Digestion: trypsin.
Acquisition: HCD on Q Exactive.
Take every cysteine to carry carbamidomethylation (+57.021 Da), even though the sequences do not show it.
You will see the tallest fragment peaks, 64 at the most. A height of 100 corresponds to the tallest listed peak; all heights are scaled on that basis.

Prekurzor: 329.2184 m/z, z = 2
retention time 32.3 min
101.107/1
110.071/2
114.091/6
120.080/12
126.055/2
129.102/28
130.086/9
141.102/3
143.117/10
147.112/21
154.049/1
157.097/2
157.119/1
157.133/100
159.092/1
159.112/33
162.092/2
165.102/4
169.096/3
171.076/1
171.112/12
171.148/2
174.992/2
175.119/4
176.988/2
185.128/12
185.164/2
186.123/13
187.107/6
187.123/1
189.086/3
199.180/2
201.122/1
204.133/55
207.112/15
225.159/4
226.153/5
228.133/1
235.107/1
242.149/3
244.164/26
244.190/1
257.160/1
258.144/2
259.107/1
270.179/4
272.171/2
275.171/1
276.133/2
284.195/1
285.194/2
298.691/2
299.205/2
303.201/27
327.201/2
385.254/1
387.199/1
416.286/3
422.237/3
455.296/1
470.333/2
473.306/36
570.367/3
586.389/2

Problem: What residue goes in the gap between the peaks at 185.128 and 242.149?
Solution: The gap comes to 57.021. The residue that fits is glycine (G), residue mass 57.021.

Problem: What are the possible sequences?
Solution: AIGLVGK
Posterior probability: 95%

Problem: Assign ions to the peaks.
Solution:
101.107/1 immonium K
110.071/2 ?
114.091/6 ?
120.080/12 ?
126.055/2 ?
129.102/28 y1-H2O
130.086/9 y1-NH3
141.102/3 ?
143.117/10 internal IG-CO
147.112/21 y1
154.049/1 ?
157.097/2 internal VG
157.119/1 ?
157.133/100 a2
159.092/1 ?
159.112/33 ?
162.092/2 ?
165.102/4 ?
169.096/3 ?
171.076/1 ?
171.112/12 internal IG
171.148/2 ?
174.992/2 ?
175.119/4 ?
176.988/2 ?
185.128/12 b2
185.164/2 ?
186.123/13 y2-H2O
187.107/6 y2-NH3
187.123/1 ?
189.086/3 ?
199.180/2 ?
201.122/1 ?
204.133/55 y2
207.112/15 ?
225.159/4 ?
226.153/5 ?
228.133/1 ?
235.107/1 ?
242.149/3 b3
244.164/26 ?
244.190/1 ?
257.160/1 ?
258.144/2 ?
259.107/1 ?
270.179/4 internal GLV
272.171/2 ?
275.171/1 ?
276.133/2 ?
284.195/1 internal IGL
285.194/2 y3-H2O
298.691/2 ?
299.205/2 ?
303.201/27 y3
327.201/2 internal GLVG
385.254/1 ?
387.199/1 ?
416.286/3 y4
422.237/3 ?
455.296/1 ?
470.333/2 ?
473.306/36 y5
570.367/3 ?
586.389/2 y6